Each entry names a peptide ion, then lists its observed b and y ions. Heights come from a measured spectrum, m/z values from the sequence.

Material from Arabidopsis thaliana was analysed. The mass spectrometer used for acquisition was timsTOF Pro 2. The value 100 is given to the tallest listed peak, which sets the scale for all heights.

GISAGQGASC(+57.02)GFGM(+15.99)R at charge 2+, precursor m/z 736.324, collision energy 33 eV
<peaks>
> peak_mz=1301.5361, height=100, assignment=y13
> peak_mz=901.3655, height=97, assignment=y8
> peak_mz=386.2034, height=93, assignment=b5
> peak_mz=1143.4670, height=80, assignment=y11
> peak_mz=958.3870, height=76, assignment=y9
> peak_mz=583.2657, height=72, assignment=y5
> peak_mz=830.3284, height=72, assignment=y7
> peak_mz=526.2442, height=59, assignment=y4
> peak_mz=1086.4456, height=52, assignment=y10
> peak_mz=514.2620, height=51, assignment=b6
> peak_mz=1214.5042, height=34, assignment=y12
</peaks>

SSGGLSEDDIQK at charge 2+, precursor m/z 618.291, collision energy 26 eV
<peaks>
> peak_mz=618.2729, height=100, assignment=b7
> peak_mz=747.3519, height=79, assignment=y6
> peak_mz=834.3840, height=63, assignment=y7
> peak_mz=1004.4895, height=62, assignment=y9
> peak_mz=848.3268, height=49, assignment=b9
> peak_mz=1061.5110, height=46, assignment=y10
> peak_mz=961.4109, height=8, assignment=b10
</peaks>

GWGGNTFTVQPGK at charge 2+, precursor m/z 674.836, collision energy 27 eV
<peaks>
> peak_mz=301.1870, height=100, assignment=y3
> peak_mz=573.2416, height=94, assignment=b6
> peak_mz=301.1295, height=89, assignment=b3
> peak_mz=877.4778, height=87, assignment=y8
> peak_mz=528.3140, height=75, assignment=y5
> peak_mz=776.4301, height=56, assignment=y7
> peak_mz=1105.5636, height=52, assignment=y11
> peak_mz=1048.4846, height=44, assignment=b10
> peak_mz=429.2456, height=42, assignment=y4
> peak_mz=920.4261, height=40, assignment=b9
> peak_mz=1048.5422, height=35, assignment=y10
> peak_mz=629.3617, height=33, assignment=y6
> peak_mz=720.3100, height=26, assignment=b7
</peaks>

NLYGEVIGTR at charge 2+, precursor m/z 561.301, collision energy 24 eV
<peaks>
> peak_mz=731.4046, height=100, assignment=y7
> peak_mz=894.4680, height=61, assignment=y8
> peak_mz=446.2722, height=47, assignment=y4
> peak_mz=228.1343, height=42, assignment=b2
> peak_mz=391.1976, height=32, assignment=b3
> peak_mz=545.3406, height=29, assignment=y5
> peak_mz=577.2617, height=26, assignment=b5
> peak_mz=674.3832, height=21, assignment=y6
> peak_mz=789.4141, height=16, assignment=b7
> peak_mz=676.3301, height=14, assignment=b6
</peaks>

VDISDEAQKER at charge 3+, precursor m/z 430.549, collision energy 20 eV
<peaks>
> peak_mz=481.7305, height=100, assignment=y8^2+
> peak_mz=538.2725, height=93, assignment=y9^2+
> peak_mz=760.3948, height=77, assignment=y6
> peak_mz=962.4537, height=61, assignment=y8
> peak_mz=432.2565, height=54, assignment=y3
> peak_mz=595.7860, height=53, assignment=y10^2+
> peak_mz=631.3522, height=48, assignment=y5
> peak_mz=560.3151, height=42, assignment=y4
> peak_mz=304.1616, height=41, assignment=y2
</peaks>

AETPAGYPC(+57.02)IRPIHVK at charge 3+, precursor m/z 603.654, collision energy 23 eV
<peaks>
> peak_mz=470.2245, height=100, assignment=b5
> peak_mz=705.8874, height=87, assignment=y12^2+
> peak_mz=201.0870, height=84, assignment=b2
> peak_mz=560.3264, height=77, assignment=y9^2+
> peak_mz=690.3093, height=76, assignment=b7
> peak_mz=754.4138, height=68, assignment=y13^2+
> peak_mz=804.9376, height=66, assignment=y14^2+
> peak_mz=670.3688, height=39, assignment=y11^2+
</peaks>

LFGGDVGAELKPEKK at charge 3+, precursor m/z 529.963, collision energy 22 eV
<peaks>
> peak_mz=942.5618, height=100, assignment=y8
> peak_mz=664.3644, height=87, assignment=y13^2+
> peak_mz=635.8537, height=87, assignment=y12^2+
> peak_mz=261.1598, height=70, assignment=b2
> peak_mz=721.3879, height=70, assignment=b14^2+
> peak_mz=275.2078, height=67, assignment=y2
> peak_mz=846.3992, height=61, assignment=b9
> peak_mz=737.8986, height=49, assignment=y14^2+
> peak_mz=999.5833, height=48, assignment=y9
> peak_mz=501.3031, height=46, assignment=y4
> peak_mz=607.3430, height=36, assignment=y11^2+
> peak_mz=871.5247, height=23, assignment=y7
> peak_mz=544.2928, height=19, assignment=b11^2+
</peaks>

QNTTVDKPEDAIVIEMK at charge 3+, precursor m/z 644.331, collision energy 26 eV
<peaks>
> peak_mz=694.3605, height=100, assignment=y12^2+
> peak_mz=619.3484, height=84, assignment=y5
> peak_mz=844.9424, height=60, assignment=y15^2+
> peak_mz=636.8470, height=51, assignment=y11^2+
> peak_mz=827.4202, height=45, assignment=b15^2+
> peak_mz=572.7996, height=44, assignment=y10^2+
> peak_mz=794.4186, height=44, assignment=y14^2+
> peak_mz=520.2800, height=41, assignment=y4
> peak_mz=743.8947, height=35, assignment=y13^2+
> peak_mz=507.2485, height=34, assignment=b9^2+
> peak_mz=366.7198, height=32, assignment=y6^2+
> peak_mz=901.9639, height=31, assignment=y16^2+
> peak_mz=278.1533, height=30, assignment=y2
> peak_mz=706.3568, height=29, assignment=b13^2+
> peak_mz=407.1959, height=29, assignment=y3
> peak_mz=732.4324, height=27, assignment=y6
> peak_mz=659.2995, height=27, assignment=b6
> peak_mz=762.8989, height=26, assignment=b14^2+
> peak_mz=918.4965, height=26, assignment=y8
> peak_mz=344.1565, height=22, assignment=b3
> peak_mz=445.2041, height=21, assignment=b4
> peak_mz=1047.5391, height=20, assignment=y9
> peak_mz=803.4695, height=17, assignment=y7
> peak_mz=1387.7137, height=16, assignment=y12
> peak_mz=1144.5918, height=12, assignment=y10
> peak_mz=1272.6868, height=8, assignment=y11
> peak_mz=1199.5538, height=4, assignment=b11
</peaks>

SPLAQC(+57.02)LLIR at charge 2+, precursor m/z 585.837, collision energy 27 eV
<peaks>
> peak_mz=674.4018, height=100, assignment=y5
> peak_mz=873.4975, height=75, assignment=y7
> peak_mz=996.5547, height=62, assignment=b9
> peak_mz=497.2718, height=60, assignment=b5
> peak_mz=986.5815, height=50, assignment=y8
> peak_mz=802.4604, height=49, assignment=y6
> peak_mz=288.2030, height=47, assignment=y2
> peak_mz=298.1761, height=40, assignment=b3
> peak_mz=514.3712, height=39, assignment=y4
> peak_mz=657.3025, height=13, assignment=b6
</peaks>